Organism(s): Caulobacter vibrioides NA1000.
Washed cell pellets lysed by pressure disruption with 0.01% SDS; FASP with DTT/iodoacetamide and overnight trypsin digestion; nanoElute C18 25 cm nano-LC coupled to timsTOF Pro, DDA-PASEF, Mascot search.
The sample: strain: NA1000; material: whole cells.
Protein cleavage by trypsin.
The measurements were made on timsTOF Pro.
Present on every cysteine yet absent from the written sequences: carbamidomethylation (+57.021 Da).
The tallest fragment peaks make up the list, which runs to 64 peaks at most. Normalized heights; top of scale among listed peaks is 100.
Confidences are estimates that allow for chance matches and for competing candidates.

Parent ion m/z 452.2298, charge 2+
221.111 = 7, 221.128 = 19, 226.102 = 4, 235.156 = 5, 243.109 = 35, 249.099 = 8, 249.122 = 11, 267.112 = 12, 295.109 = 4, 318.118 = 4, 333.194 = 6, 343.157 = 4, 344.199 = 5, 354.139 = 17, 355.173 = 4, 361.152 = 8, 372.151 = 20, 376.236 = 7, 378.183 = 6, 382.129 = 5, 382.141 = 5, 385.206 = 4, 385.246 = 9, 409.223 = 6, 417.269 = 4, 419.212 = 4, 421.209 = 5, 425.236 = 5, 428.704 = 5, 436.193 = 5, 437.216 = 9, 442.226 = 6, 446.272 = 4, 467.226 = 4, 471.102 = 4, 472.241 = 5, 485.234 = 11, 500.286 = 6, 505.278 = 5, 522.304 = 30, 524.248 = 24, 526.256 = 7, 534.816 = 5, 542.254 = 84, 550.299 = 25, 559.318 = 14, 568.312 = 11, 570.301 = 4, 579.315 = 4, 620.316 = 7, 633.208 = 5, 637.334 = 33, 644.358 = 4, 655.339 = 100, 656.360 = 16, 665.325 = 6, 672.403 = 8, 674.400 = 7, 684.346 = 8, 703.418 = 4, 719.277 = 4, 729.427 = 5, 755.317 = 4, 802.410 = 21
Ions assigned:
243.109 y2
372.151 y3
485.234 y4
542.254 y5
655.339 y6
802.410 y7
249.122 b2
354.139 y3-H2O
467.226 y4-H2O
524.248 y5-H2O
637.334 y6-H2O
344.199 b3-H2O
221.128 a2
437.216 int GLEH
Top candidate: TFLGLEHS
Certainty: 0.99
Modifications: none
Formula: C41H62N10O13
Error: -5.2 ppm
Cleavages seen: 6 of 7
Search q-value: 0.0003
Protein: TonB-dependent receptor (CCNA_00028, A0A0H3C5S7)
Species: Caulobacter vibrioides
Neutral mass: 902.445 Da